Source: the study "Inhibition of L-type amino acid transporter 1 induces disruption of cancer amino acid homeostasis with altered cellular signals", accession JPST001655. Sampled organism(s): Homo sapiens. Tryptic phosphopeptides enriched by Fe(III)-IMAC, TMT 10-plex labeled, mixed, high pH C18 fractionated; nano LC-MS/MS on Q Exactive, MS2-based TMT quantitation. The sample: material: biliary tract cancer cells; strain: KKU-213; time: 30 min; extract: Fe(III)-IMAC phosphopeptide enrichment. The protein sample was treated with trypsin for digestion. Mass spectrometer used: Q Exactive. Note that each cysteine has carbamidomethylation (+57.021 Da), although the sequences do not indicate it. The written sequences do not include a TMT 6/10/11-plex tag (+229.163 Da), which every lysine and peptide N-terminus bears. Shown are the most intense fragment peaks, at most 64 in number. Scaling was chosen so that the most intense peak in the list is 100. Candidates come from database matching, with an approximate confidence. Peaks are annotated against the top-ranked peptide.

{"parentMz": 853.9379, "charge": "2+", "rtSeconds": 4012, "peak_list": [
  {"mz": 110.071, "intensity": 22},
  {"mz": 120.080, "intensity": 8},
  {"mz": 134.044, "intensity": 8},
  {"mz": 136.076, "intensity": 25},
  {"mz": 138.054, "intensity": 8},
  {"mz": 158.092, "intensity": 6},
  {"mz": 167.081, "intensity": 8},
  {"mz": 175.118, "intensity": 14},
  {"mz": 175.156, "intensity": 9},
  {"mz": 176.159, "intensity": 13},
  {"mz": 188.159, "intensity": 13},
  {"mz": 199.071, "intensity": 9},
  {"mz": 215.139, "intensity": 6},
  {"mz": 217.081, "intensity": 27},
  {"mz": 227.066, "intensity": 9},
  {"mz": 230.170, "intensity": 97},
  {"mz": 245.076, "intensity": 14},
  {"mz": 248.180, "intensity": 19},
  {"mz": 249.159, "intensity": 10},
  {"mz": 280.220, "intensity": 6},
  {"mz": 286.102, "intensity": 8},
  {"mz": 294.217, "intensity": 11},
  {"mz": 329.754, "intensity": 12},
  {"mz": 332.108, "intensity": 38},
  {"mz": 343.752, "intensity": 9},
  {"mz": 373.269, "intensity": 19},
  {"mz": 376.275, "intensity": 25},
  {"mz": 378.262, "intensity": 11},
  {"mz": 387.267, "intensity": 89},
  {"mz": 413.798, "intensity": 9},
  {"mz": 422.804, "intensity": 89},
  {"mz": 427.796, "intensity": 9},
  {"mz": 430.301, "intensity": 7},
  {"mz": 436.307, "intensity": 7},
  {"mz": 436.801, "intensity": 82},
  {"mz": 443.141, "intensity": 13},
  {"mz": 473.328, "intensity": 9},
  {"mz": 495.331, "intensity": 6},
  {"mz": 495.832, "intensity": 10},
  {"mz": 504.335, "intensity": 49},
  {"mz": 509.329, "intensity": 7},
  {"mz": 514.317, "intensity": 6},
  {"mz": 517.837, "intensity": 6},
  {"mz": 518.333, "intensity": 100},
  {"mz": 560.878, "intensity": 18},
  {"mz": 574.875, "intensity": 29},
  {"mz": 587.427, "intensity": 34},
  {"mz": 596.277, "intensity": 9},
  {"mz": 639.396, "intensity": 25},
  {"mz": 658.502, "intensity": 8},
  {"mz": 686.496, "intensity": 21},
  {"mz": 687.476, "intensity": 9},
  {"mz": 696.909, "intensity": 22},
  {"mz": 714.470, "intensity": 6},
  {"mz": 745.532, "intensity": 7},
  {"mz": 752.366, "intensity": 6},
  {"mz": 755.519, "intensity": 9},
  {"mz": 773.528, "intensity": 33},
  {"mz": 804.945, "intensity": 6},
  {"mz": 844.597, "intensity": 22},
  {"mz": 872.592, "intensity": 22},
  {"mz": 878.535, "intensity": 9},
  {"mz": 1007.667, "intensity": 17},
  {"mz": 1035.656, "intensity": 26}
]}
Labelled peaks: 134.044 = y1, 587.427 = b1, 686.496 = b2, 773.528 = b3, 872.592 = b4, 1035.656 = b5, 518.333 = b5^2+, 574.875 = b6^2+, 639.396 = b7^2+, 696.909 = b8^2+, 217.081 = y2-H3PO4, 332.108 = y3-H3PO4, 755.519 = b3-H2O, 509.329 = b5-H2O^2+, 658.502 = a2, 745.532 = a3, 844.597 = a4, 1007.667 = a5, 804.945 = parent-H3PO4^2+, 136.076 = imm(Y), 230.170 = tag ion
First choice: KVSVYLEDT[+79.9663]D
Conf.: confident
Mods: phosphorylation on T9
Chemical formula: C67[13C]8H122N13[15N]2O27P
Monoisotopic mass: 1705.8581 Da
Mass error: +1.8 ppm
Matched intensity: 45%
Bonds covered: 9 of 9
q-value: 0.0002
Protein match: Myelin protein zero-like protein 2 (MPZL2, O60487)
Position in protein: 206-215
Protein's organism: Homo sapiens
Measured neutral mass: 1705.861 Da